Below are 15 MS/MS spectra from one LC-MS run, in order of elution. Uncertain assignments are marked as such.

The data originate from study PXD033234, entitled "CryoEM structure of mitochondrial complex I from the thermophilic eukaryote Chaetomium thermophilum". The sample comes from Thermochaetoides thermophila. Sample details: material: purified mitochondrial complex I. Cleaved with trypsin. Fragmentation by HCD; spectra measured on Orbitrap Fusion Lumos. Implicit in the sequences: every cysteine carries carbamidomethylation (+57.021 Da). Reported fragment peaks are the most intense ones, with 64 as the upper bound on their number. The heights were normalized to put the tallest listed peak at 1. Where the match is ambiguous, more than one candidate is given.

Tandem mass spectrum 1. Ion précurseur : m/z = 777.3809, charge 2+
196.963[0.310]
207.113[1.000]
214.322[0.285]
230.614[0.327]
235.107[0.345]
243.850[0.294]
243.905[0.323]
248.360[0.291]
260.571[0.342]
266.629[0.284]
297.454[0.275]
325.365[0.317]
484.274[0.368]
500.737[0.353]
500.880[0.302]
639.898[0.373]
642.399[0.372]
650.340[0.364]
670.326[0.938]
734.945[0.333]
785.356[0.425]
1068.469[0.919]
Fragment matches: 670.326 (y6) | 785.356 (y7) | 1068.469 (y10)
Proposed peptides:
  LTGLTPADDPSHSSR (confidence 60%)

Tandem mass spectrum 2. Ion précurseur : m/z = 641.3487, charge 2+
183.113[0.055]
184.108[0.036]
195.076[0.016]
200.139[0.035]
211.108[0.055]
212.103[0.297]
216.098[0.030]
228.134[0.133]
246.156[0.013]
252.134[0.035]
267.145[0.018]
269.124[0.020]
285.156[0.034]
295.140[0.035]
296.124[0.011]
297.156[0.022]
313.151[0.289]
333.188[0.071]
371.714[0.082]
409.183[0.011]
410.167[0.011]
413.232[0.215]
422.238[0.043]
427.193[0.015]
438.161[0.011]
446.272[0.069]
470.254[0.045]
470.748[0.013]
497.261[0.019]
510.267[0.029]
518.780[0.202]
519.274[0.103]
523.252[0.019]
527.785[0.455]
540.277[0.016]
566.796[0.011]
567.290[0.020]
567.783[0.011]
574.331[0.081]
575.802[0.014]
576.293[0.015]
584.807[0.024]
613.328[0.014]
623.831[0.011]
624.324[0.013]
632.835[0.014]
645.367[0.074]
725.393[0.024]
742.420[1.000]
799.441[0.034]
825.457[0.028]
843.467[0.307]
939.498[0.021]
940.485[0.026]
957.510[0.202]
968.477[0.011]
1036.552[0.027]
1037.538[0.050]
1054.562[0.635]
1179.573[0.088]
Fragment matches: 246.156 (y2) | 333.188 (y3) | 446.272 (y4) | 574.331 (y5) | 645.367 (y6) | 742.420 (y7) | 371.714 (y7²⁺) | 843.467 (y8) | 422.238 (y8²⁺) | 957.510 (y9) | 1054.562 (y10) | 527.785 (y10²⁺) | 584.807 (y11²⁺) | 228.134 (b2) | 540.277 (b5) | 725.393 (y7-NH3) | 825.457 (y8-H2O) | 413.232 (y8-H2O²⁺) | 939.498 (y9-H2O) | 940.485 (y9-NH3) | 470.254 (y9-H2O²⁺) | 470.748 (y9-NH3²⁺) | 1037.538 (y10-NH3) | 518.780 (y10-H2O²⁺) | 519.274 (y10-NH3²⁺) | 575.802 (y11-H2O²⁺) | 576.293 (y11-NH3²⁺) | 211.108 (b2-NH3) | 523.252 (b5-NH3) | 200.139 (a2) | 632.835 (prec-NH3²⁺) | 184.108 (int(NP-CO)) | 212.103 (int(NP)) | 216.098 (int(NT)) | 295.140 (int(PNT-H2O)) | 297.156 (int(PAQ)) | 313.151 (int(PNT)) | 427.193 (int(NPNT))
Proposed peptides:
  INPNTPAQISAR (confidence 99%)

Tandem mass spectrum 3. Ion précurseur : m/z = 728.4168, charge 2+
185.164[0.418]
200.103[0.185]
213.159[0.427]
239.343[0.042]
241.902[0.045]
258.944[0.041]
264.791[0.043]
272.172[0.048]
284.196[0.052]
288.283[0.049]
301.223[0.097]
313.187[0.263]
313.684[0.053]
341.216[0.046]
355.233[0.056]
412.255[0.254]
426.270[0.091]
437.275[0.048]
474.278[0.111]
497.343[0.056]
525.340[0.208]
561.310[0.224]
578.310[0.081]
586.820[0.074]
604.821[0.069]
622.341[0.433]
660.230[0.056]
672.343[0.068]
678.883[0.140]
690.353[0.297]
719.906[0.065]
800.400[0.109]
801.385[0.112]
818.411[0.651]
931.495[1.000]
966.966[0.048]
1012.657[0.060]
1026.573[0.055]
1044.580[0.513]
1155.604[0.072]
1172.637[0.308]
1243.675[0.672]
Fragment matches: 474.278 (y4) | 561.310 (y5) | 690.353 (y6) | 818.411 (y7) | 931.495 (y8) | 1044.580 (y9) | 1172.637 (y10) | 586.820 (y10²⁺) | 1243.675 (y11) | 622.341 (y11²⁺) | 678.883 (y12²⁺) | 213.159 (b2) | 284.196 (b3) | 412.255 (b4) | 525.340 (b5) | 672.343 (y6-H2O) | 800.400 (y7-H2O) | 801.385 (y7-NH3) | 1026.573 (y9-H2O) | 1155.604 (y10-NH3) | 578.310 (y10-NH3²⁺) | 185.164 (a2) | 497.343 (a5) | 719.906 (prec-NH3²⁺) | 200.103 (int(AQ)) | 313.187 (int(IAQ)) | 355.233 (int(QLL)) | 426.270 (int(IAQL))
Proposed peptides:
  VIAQLLQESGKNR (confidence 99%)

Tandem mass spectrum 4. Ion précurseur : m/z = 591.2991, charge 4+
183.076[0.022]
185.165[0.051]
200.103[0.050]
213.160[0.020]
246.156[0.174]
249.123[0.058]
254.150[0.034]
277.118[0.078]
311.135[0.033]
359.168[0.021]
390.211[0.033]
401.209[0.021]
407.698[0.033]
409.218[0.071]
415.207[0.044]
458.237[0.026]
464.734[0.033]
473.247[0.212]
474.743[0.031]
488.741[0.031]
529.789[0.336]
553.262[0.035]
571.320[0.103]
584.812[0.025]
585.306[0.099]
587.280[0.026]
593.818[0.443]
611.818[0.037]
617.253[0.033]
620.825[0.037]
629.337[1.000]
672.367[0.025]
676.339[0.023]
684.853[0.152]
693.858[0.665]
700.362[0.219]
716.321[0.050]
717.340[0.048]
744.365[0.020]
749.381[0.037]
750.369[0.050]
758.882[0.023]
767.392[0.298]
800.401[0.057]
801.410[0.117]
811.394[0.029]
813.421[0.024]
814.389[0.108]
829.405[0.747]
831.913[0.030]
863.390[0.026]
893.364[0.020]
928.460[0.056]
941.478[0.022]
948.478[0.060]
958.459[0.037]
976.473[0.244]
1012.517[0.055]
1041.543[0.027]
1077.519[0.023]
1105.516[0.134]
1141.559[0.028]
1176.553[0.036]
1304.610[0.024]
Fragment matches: 246.156 (y2) | 409.218 (y7²⁺) | 473.247 (y8²⁺) | 529.789 (y9²⁺) | 593.818 (y10²⁺) | 629.337 (y11²⁺) | 693.858 (y12²⁺) | 767.392 (y13²⁺) | 831.913 (y14²⁺) | 717.340 (y18³⁺) | 750.369 (y19³⁺) | 213.160 (b2) | 571.320 (b5) | 700.362 (b6) | 829.405 (b7) | 415.207 (b7²⁺) | 976.473 (b8) | 488.741 (b8²⁺) | 1105.516 (b9) | 553.262 (b9²⁺) | 1176.553 (b10) | 1304.610 (b11) | 800.401 (y7-NH3) | 928.460 (y8-NH3) | 464.734 (y8-NH3²⁺) | 1041.543 (y9-NH3) | 584.812 (y10-H2O²⁺) | 585.306 (y10-NH3²⁺) | 620.825 (y11-NH3²⁺) | 684.853 (y12-H2O²⁺) | 758.882 (y13-NH3²⁺) | 811.394 (b7-H2O) | 958.459 (b8-H2O) | 185.165 (a2) | 672.367 (a6) | 801.410 (a7) | 948.478 (a8) | 1077.519 (a9) | 200.103 (int(AQ)) | 249.123 (int(EF-CO)) | 277.118 (int(EF)) | 359.168 (int(RSD)) | 458.237 (int(VRSD))
Proposed peptides:
  IVRSDEEFEAQIQSARQEAR (confidence 99%)

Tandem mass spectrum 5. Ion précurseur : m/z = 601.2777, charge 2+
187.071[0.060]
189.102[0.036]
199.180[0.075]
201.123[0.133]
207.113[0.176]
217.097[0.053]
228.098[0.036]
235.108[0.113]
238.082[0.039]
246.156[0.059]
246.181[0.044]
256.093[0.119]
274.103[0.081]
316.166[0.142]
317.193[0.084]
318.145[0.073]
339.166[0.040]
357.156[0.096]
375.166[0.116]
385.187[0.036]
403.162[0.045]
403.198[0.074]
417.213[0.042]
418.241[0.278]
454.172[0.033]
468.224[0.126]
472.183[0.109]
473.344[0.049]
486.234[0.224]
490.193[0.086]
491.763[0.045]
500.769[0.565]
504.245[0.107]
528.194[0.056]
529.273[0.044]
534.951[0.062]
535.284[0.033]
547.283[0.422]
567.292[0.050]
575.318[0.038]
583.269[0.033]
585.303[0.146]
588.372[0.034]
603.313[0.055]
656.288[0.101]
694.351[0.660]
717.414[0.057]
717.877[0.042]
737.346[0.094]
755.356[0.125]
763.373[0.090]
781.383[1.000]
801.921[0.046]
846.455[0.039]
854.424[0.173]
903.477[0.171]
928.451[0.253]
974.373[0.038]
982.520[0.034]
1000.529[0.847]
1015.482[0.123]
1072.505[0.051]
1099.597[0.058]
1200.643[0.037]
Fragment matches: 246.156 (y2) | 317.193 (y3) | 418.241 (y4) | 547.283 (y5) | 694.351 (y6) | 781.383 (y7) | 928.451 (y8) | 1015.482 (y9) | 1072.505 (y10) | 187.071 (b2) | 274.103 (b3) | 529.273 (y5-H2O) | 339.166 (y6-NH3²⁺) | 763.373 (y7-H2O) | 256.093 (b3-H2O) | 403.162 (b4-H2O) | 490.193 (b5-H2O) | 207.113 (int(SF-CO)) | 217.097 (int(SF-H2O)) | 235.108 (int(SF))
Proposed peptides:
  EGSFSFETAAR (confidence 99%)
Probable co-eluting peptide: TVPAFSTVPGEEDKVVK (3+), giving 201.123 (b2) | 246.181 (y2) | 473.344 (y4) | 588.372 (y5) | 603.313 (b6) | 717.414 (y6) | 846.455 (y7) | 903.477 (y8) | 1000.529 (y9) | 1099.597 (y10) | 1200.643 (y11)

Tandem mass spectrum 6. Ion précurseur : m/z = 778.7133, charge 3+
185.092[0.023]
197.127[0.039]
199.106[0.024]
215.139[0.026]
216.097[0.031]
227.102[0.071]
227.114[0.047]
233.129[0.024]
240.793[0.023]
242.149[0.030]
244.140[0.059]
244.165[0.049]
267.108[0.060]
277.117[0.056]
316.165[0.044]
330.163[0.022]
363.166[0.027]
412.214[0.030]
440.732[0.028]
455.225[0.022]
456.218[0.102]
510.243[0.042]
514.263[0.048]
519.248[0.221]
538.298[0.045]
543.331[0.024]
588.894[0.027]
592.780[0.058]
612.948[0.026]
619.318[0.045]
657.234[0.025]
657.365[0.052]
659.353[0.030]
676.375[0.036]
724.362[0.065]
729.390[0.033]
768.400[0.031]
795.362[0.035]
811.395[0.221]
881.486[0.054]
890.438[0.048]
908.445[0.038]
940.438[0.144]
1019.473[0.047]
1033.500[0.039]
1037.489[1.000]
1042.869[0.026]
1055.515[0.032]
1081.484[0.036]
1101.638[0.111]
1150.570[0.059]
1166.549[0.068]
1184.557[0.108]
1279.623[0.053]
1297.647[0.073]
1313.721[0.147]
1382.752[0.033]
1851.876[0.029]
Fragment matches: 538.298 (y4) | 724.362 (y6) | 811.395 (y7) | 940.438 (y8) | 1037.489 (y9) | 519.248 (y9²⁺) | 1150.570 (y10) | 1279.623 (y11) | 267.108 (b2) | 795.362 (b7) | 908.445 (b8) | 1055.515 (b9) | 1184.557 (b10) | 592.780 (b10²⁺) | 1297.647 (b11) | 1019.473 (y9-H2O) | 510.243 (y9-H2O²⁺) | 890.438 (b8-H2O) | 1166.549 (b10-H2O) | 199.106 (int(PE-CO)) | 227.102 (int(PE)) | 277.117 (int(FE))
Proposed peptides:
  EHGDKVEIFEIPESGEYTVR (confidence 99%)

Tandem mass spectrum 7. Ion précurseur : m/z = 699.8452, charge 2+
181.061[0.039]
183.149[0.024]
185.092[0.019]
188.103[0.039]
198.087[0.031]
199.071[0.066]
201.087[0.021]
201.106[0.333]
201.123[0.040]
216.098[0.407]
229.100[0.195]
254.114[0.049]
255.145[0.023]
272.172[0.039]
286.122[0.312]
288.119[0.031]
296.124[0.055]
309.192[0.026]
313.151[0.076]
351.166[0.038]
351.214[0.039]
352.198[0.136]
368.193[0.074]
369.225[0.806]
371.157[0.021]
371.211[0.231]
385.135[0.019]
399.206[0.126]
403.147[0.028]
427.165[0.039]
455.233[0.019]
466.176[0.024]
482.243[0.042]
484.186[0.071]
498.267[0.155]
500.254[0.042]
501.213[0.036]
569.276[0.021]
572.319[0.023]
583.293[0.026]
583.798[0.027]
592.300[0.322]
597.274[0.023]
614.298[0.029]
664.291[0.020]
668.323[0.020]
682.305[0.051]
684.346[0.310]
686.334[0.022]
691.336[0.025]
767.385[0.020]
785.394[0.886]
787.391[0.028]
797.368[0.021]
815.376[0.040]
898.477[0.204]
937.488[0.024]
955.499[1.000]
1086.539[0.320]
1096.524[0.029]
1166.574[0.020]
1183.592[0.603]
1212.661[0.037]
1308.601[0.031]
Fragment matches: 272.172 (y2) | 369.225 (y3) | 498.267 (y4) | 684.346 (y5) | 785.394 (y6) | 898.477 (y7) | 955.499 (y8) | 1086.539 (y9) | 1183.592 (y10) | 592.300 (y10²⁺) | 216.098 (b2) | 313.151 (b3) | 501.213 (b5) | 614.298 (b6) | 255.145 (y2-NH3) | 351.214 (y3-H2O) | 352.198 (y3-NH3) | 767.385 (y6-H2O) | 937.488 (y8-H2O) | 1166.574 (y10-NH3) | 583.293 (y10-H2O²⁺) | 198.087 (b2-H2O) | 199.071 (b2-NH3) | 296.124 (b3-NH3) | 427.165 (b4-NH3) | 484.186 (b5-NH3) | 597.274 (b6-NH3) | 188.103 (a2) | 691.336 (prec-NH3²⁺) | 201.106 (int(PM-CO)) | 229.100 (int(PM)) | 286.122 (int(PMG)) | 399.206 (int(PMGI)) | 500.254 (int(PMGIT)) | 686.334 (int(PMGITW)) | 583.798 (y10-H2O²⁺ M+1)
Proposed peptides:
  TNPMGITWEPPR (confidence 99%)

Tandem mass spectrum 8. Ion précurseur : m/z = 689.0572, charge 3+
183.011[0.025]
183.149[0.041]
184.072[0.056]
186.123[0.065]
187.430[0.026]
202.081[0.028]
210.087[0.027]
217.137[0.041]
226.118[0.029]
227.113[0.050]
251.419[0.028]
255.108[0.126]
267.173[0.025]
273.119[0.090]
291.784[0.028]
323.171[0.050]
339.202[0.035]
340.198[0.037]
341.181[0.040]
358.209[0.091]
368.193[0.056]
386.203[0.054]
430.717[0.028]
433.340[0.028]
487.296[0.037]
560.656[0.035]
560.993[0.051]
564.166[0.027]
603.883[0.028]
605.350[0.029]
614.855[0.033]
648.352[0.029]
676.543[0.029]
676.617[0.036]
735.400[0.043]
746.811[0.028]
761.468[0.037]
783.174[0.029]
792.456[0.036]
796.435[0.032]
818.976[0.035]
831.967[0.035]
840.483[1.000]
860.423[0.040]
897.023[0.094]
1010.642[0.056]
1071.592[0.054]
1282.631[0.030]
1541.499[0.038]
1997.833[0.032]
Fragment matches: 1071.592 (y9) | 840.483 (y14²⁺) | 897.023 (y15²⁺) | 202.081 (b3) | 273.119 (b4) | 386.203 (b5) | 605.350 (y10-H2O²⁺) | 184.072 (b3-H2O) | 255.108 (b4-H2O) | 368.193 (b5-H2O) | 358.209 (a5)
Proposed peptides:
  GGSALPLIERPITFNNIPR (confidence 60%)

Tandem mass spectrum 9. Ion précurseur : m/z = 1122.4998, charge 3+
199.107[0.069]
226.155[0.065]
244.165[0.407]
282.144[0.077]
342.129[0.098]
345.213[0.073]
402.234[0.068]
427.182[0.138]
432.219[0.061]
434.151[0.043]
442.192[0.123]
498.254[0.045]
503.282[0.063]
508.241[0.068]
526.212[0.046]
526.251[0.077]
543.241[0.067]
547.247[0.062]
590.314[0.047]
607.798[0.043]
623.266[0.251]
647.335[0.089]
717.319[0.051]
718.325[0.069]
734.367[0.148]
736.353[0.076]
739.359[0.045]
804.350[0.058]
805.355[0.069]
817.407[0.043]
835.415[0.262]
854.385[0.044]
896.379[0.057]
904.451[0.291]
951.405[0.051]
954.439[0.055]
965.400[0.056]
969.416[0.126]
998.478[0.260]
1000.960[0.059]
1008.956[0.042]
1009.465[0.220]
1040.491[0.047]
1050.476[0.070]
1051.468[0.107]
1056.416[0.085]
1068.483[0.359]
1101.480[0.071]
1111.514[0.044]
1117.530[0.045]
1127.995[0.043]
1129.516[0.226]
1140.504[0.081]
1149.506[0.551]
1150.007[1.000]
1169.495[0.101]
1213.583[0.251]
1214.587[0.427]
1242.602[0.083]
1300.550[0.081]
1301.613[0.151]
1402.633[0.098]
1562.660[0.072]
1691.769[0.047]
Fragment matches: 244.165 (y2) | 345.213 (y3) | 402.234 (y4) | 503.282 (y5) | 590.314 (y6) | 647.335 (y7) | 734.367 (y8) | 835.415 (y9) | 998.478 (y10) | 1129.516 (y11) | 1242.602 (y12) | 1402.633 (y13) | 1562.660 (y14) | 1149.506 (y21²⁺) | 543.241 (b5) | 739.359 (b7) | 854.385 (b8) | 969.416 (b9) | 1068.483 (b10) | 226.155 (y2-H2O) | 817.407 (y9-H2O) | 1111.514 (y11-H2O) | 1140.504 (y21-H2O²⁺) | 282.144 (b3-H2O) | 526.212 (b5-NH3) | 623.266 (b6-NH3) | 951.405 (b9-H2O) | 1050.476 (b10-H2O) | 1040.491 (a10) | 199.107 (int(TP)) | 342.129 (int(PED)) | 427.182 (int(PVDD)) | 434.151 (int(LCC)) | 508.241 (int(PPSPE)) | 526.251 (int(PVDDV)) | 1150.007 (y21²⁺ M+1)
Proposed peptides:
  LGEENPVDDVPPSPEDLCCIMYTSGSTGTPK (confidence 99%)
Probable co-eluting peptide: LIPTGADFQSPPDPFIDEGAR (2+), giving 432.219 (y4) | 547.247 (y5) | 904.451 (y8) | 1213.583 (y11)

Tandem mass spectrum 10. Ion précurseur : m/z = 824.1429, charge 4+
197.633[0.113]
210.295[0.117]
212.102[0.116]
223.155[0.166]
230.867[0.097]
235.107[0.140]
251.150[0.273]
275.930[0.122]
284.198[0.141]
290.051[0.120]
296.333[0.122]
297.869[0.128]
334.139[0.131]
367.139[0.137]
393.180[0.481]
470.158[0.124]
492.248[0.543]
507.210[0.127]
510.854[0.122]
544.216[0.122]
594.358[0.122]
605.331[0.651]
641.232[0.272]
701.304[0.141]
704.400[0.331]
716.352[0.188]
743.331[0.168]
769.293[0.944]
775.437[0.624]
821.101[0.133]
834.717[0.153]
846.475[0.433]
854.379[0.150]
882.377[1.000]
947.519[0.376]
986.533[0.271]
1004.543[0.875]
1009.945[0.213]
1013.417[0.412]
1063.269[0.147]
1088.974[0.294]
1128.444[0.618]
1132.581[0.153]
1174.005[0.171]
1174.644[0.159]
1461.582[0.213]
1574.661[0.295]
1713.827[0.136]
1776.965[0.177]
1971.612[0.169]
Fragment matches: 393.180 (y3) | 492.248 (y4) | 605.331 (y5) | 704.400 (y6) | 775.437 (y7) | 846.475 (y8) | 947.519 (y9) | 1004.543 (y10) | 1174.644 (y12) | 251.150 (b2) | 641.232 (b5) | 769.293 (b6) | 882.377 (b7) | 1013.417 (b8) | 507.210 (b8²⁺) | 1128.444 (b9) | 1461.582 (b12) | 1574.661 (b13) | 1088.974 (b19²⁺) | 986.533 (y10-H2O) | 223.155 (a2) | 854.379 (a7) | 284.198 (int(AVI)) | 334.139 (int(FDA))
Proposed peptides:
  HICDDQLMDFDALKDSQSGLGTAAVIVMDK (confidence 99%)

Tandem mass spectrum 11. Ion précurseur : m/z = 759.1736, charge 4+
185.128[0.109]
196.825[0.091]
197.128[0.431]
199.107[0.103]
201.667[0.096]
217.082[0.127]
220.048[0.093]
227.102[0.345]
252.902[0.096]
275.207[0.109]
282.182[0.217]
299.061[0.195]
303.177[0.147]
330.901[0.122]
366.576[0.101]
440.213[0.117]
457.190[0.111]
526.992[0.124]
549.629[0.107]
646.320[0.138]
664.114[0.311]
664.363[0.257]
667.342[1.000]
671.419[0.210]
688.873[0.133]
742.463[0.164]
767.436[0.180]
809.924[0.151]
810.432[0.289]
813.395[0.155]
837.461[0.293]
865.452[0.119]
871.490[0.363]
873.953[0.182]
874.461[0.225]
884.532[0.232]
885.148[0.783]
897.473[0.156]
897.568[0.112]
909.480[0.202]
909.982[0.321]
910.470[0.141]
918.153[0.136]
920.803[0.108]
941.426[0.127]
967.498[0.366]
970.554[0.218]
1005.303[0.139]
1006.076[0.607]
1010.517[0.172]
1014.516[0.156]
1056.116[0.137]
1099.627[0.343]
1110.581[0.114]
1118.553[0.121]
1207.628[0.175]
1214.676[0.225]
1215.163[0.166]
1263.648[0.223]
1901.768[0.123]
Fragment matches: 671.419 (y7) | 742.463 (y8) | 884.532 (y10) | 871.490 (y17²⁺) | 970.554 (y19²⁺) | 1006.076 (y20²⁺) | 885.148 (y26³⁺) | 185.128 (b2) | 282.182 (b3) | 457.190 (int(PEET))
Proposed peptides:
  LAPVPEETSVAVVPFRDVKDAAAGAAALIR (confidence 90%)

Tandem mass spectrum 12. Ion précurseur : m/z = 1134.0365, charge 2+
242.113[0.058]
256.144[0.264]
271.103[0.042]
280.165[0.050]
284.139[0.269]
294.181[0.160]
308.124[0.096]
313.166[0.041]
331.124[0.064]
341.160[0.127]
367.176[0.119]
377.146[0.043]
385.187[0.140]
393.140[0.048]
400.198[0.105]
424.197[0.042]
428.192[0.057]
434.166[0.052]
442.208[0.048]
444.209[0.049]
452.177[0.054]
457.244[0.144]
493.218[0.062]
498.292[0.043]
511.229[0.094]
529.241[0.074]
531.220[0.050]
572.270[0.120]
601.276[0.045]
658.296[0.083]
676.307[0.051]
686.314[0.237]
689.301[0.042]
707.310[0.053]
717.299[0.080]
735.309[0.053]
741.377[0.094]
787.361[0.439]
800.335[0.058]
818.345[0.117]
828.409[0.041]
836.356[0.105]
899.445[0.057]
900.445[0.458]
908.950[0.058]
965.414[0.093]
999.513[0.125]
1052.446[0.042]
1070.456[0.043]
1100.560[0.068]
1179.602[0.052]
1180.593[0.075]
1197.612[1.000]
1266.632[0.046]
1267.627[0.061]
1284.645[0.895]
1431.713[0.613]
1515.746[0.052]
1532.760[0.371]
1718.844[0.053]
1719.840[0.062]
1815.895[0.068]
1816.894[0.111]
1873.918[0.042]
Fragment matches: 294.181 (y2) | 457.244 (y3) | 572.270 (y4) | 686.314 (y5) | 787.361 (y6) | 900.445 (y7) | 999.513 (y8) | 1100.560 (y9) | 1197.612 (y10) | 1284.645 (y11) | 1431.713 (y12) | 1532.760 (y13) | 1718.844 (y14) | 1815.895 (y15) | 308.124 (b3) | 452.177 (b5) | 735.309 (b7) | 836.356 (b8) | 1070.456 (b10) | 1179.602 (y10-H2O) | 1180.593 (y10-NH3) | 1266.632 (y11-H2O) | 1267.627 (y11-NH3) | 1515.746 (y13-NH3) | 899.445 (y15-H2O²⁺) | 377.146 (b4-H2O) | 434.166 (b5-H2O) | 531.220 (b6-H2O) | 717.299 (b7-H2O) | 818.345 (b8-H2O) | 965.414 (b9-H2O) | 1052.446 (b10-H2O) | 707.310 (a7) | 242.113 (int(SGP)) | 256.144 (int(PW-CO)) | 284.139 (int(PW)) | 331.124 (int(TND)) | 341.160 (int(GPW)) | 367.176 (int(PWT-H2O)) | 385.187 (int(PWT)) | 393.140 (int(NDY)) | 428.192 (int(SGPW)) | 442.208 (int(GPWT)) | 444.209 (int(LTND)) | 1719.840 (y14 M+1) | 1816.894 (y15 M+1)
Proposed peptides:
  SGYSGPWTFSPTVLTNDYFK (confidence 99%)

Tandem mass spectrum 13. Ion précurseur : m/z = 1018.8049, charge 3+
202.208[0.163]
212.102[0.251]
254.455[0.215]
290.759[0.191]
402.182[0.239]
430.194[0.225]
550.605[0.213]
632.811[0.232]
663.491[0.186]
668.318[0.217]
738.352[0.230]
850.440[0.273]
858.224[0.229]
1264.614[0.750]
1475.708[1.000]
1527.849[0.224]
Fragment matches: 850.440 (y7) | 1264.614 (y11) | 632.811 (y11²⁺) | 1475.708 (y13) | 738.352 (y13²⁺) | 402.182 (b3) | 212.102 (int(PN))
Proposed peptides:
  CIQPMLDAVCDYLPNPSETYNVALDR (confidence 60%)

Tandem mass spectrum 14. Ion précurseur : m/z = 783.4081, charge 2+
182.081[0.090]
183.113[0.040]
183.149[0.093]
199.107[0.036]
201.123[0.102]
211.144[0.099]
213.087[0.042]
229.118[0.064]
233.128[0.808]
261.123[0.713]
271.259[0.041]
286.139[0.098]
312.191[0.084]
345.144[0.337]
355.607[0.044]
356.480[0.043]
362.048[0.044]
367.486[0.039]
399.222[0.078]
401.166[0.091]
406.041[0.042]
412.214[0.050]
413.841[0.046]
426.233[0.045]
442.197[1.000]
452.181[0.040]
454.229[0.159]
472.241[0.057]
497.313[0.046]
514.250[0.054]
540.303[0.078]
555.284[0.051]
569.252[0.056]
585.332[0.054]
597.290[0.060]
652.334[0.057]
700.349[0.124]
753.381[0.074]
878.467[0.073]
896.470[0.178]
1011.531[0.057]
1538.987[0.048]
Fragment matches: 182.081 (y1) | 345.144 (y2) | 442.197 (y3) | 555.284 (y4) | 652.334 (y5) | 753.381 (y6) | 201.123 (b2) | 472.241 (b5) | 700.349 (b7) | 1011.531 (b10) | 183.113 (b2-H2O) | 454.229 (b5-H2O) | 896.470 (b9-H2O) | 183.149 (int(PL-CO)) | 199.107 (int(TP)) | 211.144 (int(PL)) | 229.118 (int(LD)) | 233.128 (int(PY-CO)) | 261.123 (int(PY)) | 286.139 (int(DGL)) | 312.191 (int(LTP)) | 399.222 (int(GLDL)) | 401.166 (int(DGLD))
Proposed peptides:
  LSVDGLDLTPLPYY (confidence 99%)

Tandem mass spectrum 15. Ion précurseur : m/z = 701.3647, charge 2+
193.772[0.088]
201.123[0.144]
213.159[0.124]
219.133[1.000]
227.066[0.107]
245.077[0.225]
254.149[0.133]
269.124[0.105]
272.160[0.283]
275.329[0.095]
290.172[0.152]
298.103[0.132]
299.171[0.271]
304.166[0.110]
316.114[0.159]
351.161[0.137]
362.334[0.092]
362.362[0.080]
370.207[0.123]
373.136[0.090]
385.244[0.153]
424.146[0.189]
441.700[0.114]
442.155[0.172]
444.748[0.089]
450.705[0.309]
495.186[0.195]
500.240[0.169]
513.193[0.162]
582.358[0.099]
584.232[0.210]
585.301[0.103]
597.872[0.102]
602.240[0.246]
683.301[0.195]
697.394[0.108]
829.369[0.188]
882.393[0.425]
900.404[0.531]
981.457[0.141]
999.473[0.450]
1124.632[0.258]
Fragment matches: 219.133 (y2) | 290.172 (y3) | 245.077 (b2) | 316.114 (b3) | 373.136 (b4) | 602.240 (b7) | 829.369 (b9) | 900.404 (b10) | 999.473 (b11) | 201.123 (y2-H2O) | 272.160 (y3-H2O) | 385.244 (y4-H2O) | 227.066 (b2-H2O) | 298.103 (b3-H2O) | 442.155 (b5-H2O) | 513.193 (b6-H2O) | 584.232 (b7-H2O) | 683.301 (b8-H2O) | 882.393 (b10-H2O) | 981.457 (b11-H2O) | 213.159 (int(VL)) | 299.171 (int(AVQ)) | 370.207 (int(AAVQ))
Proposed peptides:
  EDAGSAAVQAVLASL (confidence 99%)